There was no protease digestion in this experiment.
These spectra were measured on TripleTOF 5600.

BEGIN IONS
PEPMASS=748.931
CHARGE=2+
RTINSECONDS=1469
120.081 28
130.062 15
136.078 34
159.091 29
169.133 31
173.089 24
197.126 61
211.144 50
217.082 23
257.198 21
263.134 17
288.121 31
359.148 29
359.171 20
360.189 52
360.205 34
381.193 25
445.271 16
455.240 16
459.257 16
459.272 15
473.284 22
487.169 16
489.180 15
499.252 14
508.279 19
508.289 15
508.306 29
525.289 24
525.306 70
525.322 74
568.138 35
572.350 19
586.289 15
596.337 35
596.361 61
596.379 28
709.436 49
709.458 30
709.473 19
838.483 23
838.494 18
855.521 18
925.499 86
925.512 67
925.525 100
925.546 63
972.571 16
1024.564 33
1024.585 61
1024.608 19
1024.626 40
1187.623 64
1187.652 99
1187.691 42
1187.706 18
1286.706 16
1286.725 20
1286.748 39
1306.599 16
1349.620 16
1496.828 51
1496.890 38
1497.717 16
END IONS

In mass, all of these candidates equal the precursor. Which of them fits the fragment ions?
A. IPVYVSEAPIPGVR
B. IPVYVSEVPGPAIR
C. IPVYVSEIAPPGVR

C: IPVYVSEIAPPGVR. b and y ions matched: 9 for A, 9 for B and 11 for C.

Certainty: 99%
Peak annotations: 136.078 -> Imm-Y | 211.144 -> b2 | 473.284 -> b4 | 508.289 -> y5-17 | 525.322 -> y5 | 572.350 -> b5 | 596.361 -> y6 | 709.436 -> y7 | 838.483 -> y8 | 925.512 -> y9 | 1024.585 -> y10 | 1187.652 -> y11 | 1286.706 -> y12